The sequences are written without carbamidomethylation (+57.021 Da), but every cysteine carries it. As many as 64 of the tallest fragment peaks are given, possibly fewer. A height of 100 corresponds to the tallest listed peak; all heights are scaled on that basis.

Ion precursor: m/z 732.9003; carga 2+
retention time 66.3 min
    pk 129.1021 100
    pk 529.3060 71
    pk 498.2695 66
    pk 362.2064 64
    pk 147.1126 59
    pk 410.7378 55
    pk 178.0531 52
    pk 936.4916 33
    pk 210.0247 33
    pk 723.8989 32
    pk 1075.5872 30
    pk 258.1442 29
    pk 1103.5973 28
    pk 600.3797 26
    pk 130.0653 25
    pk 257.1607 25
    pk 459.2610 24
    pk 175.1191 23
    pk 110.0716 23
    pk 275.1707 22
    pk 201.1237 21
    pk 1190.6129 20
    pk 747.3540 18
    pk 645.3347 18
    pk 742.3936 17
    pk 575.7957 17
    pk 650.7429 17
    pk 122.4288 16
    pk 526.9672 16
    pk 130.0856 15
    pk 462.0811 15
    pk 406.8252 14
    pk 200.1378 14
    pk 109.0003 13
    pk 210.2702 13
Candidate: LSTARPPPPWSQK - 99%
Modifications: none
Error: -1.7 ppm
Matched intensity: 62%
Bonds covered: 8 of 12
Residues whose order the peaks leave open: L1-S2, T3-R5
Fragment annotation:
m/z 129.1021: y1-H2O
m/z 130.0856: y1-NH3
m/z 147.1126: y1
m/z 201.1237: b2
m/z 257.1607: y2-H2O
m/z 258.1442: y2-NH3
m/z 275.1707: y2
m/z 362.2064: y3
m/z 410.7378: b8 2+
m/z 459.2610: b9 2+
m/z 529.3060: b5
m/z 645.3347: y5
m/z 723.8989: precursor-H2O 2+
m/z 742.3936: y6
m/z 936.4916: y8
m/z 1075.5872: y9-NH3
m/z 1103.5973: b10
m/z 1190.6129: b11

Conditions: Species in the dataset: Homo sapiens and Mus musculus. The peptides result from digestion with trypsin. Instrument of acquisition: Q Exactive.